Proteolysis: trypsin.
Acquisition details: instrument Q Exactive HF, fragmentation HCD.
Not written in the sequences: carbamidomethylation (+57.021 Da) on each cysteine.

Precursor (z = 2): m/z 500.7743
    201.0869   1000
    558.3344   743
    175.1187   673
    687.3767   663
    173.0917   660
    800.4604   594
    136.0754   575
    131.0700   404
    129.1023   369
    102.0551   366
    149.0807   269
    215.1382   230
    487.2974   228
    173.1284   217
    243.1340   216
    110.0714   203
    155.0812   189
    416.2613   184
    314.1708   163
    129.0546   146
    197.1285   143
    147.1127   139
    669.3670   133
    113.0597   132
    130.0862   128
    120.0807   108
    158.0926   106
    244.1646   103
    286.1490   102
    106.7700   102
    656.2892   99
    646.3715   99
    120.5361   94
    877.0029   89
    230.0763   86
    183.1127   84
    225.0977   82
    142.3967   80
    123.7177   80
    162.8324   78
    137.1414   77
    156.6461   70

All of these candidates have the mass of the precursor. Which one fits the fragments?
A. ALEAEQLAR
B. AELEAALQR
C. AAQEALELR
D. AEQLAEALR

B, peptide AELEAALQR. Matching b and y ions: 4 for A, 8 for B, 1 for C and 3 for D.

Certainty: 99%
Fragment annotation: y1 = 175.1187, y3 = 416.2613, y4 = 487.2974, y5 = 558.3344, y6 = 687.3767, y7 = 800.4604, b2 = 201.0869, b3 = 314.1708, y1-NH3 = 158.0926, y2-NH3 = 286.1490, y6-H2O = 669.3670, a2 = 173.0917, EL-CO internal = 215.1382, EL internal = 243.1340, imm E = 102.0551